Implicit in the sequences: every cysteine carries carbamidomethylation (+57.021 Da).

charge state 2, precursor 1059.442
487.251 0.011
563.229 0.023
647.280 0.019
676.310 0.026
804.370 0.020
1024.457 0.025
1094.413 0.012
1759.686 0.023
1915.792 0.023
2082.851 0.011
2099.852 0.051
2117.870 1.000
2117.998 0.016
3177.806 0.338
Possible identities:
#1 TTGVQCSCAEGYQLDEDGK, 90%
Modified residues: only the fixed ones
Monoisotopic mass: 2116.8677 Da
Matched intensity: 74%
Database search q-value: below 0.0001
Stretches of unproven order: G3-V4, S7-E10, G11-Y12, D15-K19
Fragment annotation:
| m/z | ion |
|---|---|
| 487.25 | b5 |
| 563.23 | y5 |
| 647.28 | b6 |
| 676.31 | y6 |
| 804.37 | y7 |
| 1024.46 | y9 |
| 1094.41 | b10 |
| 1759.69 | y15 |
| 1915.79 | y17 |
| 2117.87 | precursor |

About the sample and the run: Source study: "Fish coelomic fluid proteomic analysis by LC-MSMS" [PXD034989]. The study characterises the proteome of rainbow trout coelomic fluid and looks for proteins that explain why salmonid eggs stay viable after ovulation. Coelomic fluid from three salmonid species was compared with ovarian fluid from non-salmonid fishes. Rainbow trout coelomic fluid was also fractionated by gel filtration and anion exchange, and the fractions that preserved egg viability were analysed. Digestion of the proteins employed trypsin. MS/MS acquired on timsTOF Pro.